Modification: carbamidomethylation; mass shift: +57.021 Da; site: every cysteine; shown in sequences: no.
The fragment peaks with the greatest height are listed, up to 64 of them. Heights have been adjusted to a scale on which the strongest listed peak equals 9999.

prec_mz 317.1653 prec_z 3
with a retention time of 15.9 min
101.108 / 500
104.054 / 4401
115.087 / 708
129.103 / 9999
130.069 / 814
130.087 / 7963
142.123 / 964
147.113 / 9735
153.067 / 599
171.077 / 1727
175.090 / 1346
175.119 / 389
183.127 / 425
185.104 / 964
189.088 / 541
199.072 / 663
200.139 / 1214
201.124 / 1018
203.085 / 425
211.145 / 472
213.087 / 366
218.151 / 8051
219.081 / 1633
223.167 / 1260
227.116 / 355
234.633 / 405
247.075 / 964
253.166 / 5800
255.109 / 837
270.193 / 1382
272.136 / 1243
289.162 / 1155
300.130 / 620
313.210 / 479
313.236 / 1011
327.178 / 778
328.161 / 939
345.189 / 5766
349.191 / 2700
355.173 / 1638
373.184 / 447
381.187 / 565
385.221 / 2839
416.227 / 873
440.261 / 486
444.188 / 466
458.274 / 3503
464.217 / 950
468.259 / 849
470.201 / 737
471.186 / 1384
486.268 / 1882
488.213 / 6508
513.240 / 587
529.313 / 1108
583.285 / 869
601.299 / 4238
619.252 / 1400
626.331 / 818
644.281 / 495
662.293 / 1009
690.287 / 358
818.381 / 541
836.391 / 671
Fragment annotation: y1-H2O (129.103), y1 (147.113), y2 (218.151), y1-NH3 (130.087), int. RDTD (488.213), b2-NH3 (253.166), Imm-M (104.054), b5 (601.299), a4 (458.274), b3 (385.221), y3 (349.191), b4 (486.268), int. RDT-H2O (355.173), int. DM-CO (219.081), b2 (270.193), int. MA-CO (175.090), int. RD (272.136), y2-H2O (200.139), y2-NH3 (201.124), int. DM (247.075), y4 (464.217), b5-H2O (583.285), b4-H2O (468.259), y7 (836.391), y7-H2O (818.381), Imm-K (101.108), int. RDT (373.184), int. MA (203.085), b4-H2O++ (234.633)
Best hit: IRDTDMAK [99%]
Chemical formula: C38H68N12O14S
Backbone bonds with an ion: 7 of 7
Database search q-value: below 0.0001
Neutral mass: 948.474 Da
Order not fixed by the main ion series: none

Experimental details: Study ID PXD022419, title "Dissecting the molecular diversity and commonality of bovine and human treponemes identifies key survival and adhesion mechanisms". Sample conditions: material: cell pellet. The protease used was trypsin. The instrument used was Q Exactive.